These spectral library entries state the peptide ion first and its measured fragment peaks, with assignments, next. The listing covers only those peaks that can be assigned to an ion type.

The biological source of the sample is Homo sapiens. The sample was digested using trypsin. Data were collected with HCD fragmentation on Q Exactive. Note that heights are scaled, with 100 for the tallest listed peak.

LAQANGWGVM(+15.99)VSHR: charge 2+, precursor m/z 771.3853
101.071 100 immonium Q
157.133 34 a2
159.091 9 immonium W
172.108 17 internal AQ-CO
175.119 82 y1
185.128 33 b2
200.103 44 internal AQ
225.099 5 internal SH
271.140 8 internal AQA
312.178 26 y2
313.186 62 b3
314.145 6 internal QAN
382.179 7 y3-NH3
384.224 6 b4
399.208 48 y3
498.277 18 b5
538.263 21 b6-NH3
579.783 7 y10^2+
581.315 19 y5-CH4SO
645.309 20 y5
670.818 10 y12-NH3^2+
737.401 75 y7-CH4SO
744.385 11 y6
801.398 64 y7
923.479 21 y8-CH4SO
980.504 55 y9-CH4SO
987.469 20 y8
1044.493 27 b10
1094.553 46 y10-CH4SO
1158.546 39 y10
1229.577 26 y11
1230.578 27 b12
Reliability: 99%